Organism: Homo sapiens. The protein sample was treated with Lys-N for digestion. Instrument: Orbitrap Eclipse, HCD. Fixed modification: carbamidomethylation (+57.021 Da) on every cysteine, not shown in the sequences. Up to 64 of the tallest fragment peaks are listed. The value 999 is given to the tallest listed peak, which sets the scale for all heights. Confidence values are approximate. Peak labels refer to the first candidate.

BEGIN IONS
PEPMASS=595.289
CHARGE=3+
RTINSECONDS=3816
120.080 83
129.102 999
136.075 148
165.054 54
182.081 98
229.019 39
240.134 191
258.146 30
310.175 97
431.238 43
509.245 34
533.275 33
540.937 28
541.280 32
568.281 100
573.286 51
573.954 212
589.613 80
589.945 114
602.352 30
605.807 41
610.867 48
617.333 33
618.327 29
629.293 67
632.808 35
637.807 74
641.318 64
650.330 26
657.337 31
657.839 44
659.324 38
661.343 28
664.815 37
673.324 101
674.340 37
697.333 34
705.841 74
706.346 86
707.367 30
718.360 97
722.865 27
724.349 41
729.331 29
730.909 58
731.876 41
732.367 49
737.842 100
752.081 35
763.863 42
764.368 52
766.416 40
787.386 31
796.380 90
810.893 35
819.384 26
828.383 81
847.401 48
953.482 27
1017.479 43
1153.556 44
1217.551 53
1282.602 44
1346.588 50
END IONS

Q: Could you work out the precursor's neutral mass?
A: With 1.00728 as the proton mass, (m/z − 1.00728) × 3 = 1782.845 Da.

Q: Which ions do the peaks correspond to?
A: 136.075 [immonium Y]; 182.081 [y1]; 240.134 [b2-H2O]; 258.146 [b2]; 310.175 [y2]; 573.286 [b9^2+]; 573.954 [parent-CH4SO^3+]; 589.613 [parent-NH3^3+]; 589.945 [parent-NH3^3+ M+1]; 629.293 [b10-NH3^2+]; 637.807 [b10^2+]; 664.815 [b11-NH3^2+]; 673.324 [b11^2+]; 697.333 [y11-H2O^2+]; 706.346 [y11^2+]; 729.331 [b12-NH3^2+]; 737.842 [b12^2+]; 763.863 [y12^2+]; 764.368 [y12^2+ M+1]; 796.380 [y13-CH4SO^2+]; 819.384 [y13-H2O^2+]; 828.383 [y13^2+]

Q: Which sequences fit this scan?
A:
1. KEDIERM(+15.99)VQEAEKY (confidence 99%)

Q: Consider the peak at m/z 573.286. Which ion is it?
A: m/z 573.286 represents b9^2+, namely the first 9 residues (KEDIERMVQ), charge 2+.